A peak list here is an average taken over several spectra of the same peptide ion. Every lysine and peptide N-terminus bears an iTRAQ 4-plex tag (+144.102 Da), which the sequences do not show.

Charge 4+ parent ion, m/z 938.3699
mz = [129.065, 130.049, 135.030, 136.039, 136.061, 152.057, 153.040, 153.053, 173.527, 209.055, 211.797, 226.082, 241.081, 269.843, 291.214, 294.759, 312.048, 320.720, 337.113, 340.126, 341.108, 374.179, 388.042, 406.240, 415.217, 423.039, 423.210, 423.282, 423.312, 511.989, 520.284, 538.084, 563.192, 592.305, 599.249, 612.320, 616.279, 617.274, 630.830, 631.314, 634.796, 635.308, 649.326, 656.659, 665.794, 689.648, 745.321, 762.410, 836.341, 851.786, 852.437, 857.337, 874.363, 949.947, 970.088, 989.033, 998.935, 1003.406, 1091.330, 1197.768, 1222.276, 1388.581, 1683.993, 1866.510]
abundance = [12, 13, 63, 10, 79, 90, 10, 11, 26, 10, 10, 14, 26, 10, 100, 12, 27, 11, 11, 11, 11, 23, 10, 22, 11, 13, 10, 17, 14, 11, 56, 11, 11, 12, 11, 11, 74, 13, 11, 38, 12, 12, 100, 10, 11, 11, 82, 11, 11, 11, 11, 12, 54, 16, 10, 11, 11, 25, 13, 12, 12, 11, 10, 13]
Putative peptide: NDQNEEEQNDEPT[Phospho]NKNS[Phospho]EEES[Phospho]IENDK (confidence 0.90)
Modified residues: phosphorylation on T13, phosphorylation on S17 and phosphorylation on S21
Molecular formula: C131[13C]9H223N39[15N]3O72P3
Intensity explained: 43%
Backbone bonds with an ion: 10 of 25
Residues whose order the peaks leave open: N1-D2, Q3-N4, Q8-S21
Fragment annotation: y1 = 291.214 | y2 = 406.240 | y3 = 520.284 | y4 = 649.326 | y5 = 762.410 | b2 = 374.179 | b4 = 616.279 | b5 = 745.321 | b6 = 874.363 | b7 = 1003.406 | y4-H2O = 631.314 | b4-NH3 = 599.249 | b6-NH3 = 857.337 | b4 iso1 = 617.274

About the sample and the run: The sample originates from Plasmodium falciparum. Fragmentation | HCD.